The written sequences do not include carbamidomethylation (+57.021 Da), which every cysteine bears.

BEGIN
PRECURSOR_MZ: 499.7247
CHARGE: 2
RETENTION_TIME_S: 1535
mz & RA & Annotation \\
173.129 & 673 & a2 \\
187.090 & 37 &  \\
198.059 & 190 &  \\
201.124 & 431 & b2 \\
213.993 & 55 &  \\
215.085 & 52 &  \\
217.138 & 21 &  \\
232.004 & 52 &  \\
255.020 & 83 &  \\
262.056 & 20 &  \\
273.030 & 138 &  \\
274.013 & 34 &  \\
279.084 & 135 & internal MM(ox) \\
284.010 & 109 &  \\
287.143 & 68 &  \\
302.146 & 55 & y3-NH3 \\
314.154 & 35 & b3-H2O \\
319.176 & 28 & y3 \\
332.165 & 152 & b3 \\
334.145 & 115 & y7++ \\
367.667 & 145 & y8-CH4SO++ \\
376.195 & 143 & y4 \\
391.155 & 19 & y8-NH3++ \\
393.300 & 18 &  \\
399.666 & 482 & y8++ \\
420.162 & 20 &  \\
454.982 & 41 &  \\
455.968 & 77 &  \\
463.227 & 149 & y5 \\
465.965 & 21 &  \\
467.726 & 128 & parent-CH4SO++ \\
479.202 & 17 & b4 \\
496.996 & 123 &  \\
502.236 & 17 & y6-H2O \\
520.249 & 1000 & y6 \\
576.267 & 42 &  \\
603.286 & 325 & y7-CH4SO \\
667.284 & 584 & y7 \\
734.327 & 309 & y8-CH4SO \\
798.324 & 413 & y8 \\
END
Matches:
1) SLMM(ox)GSGSGR - secure
Modified residues: oxidation on M4
Calculated monoisotopic mass: 997.4321 Da
Precursor error: +2.7 ppm
Source protein: TLD domain-containing protein 2 (TLDC2, A0PJX2)
Residues: 164-173
Taxon: Homo sapiens

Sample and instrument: Species sampled: Homo sapiens. Precursor fragmentation: HCD.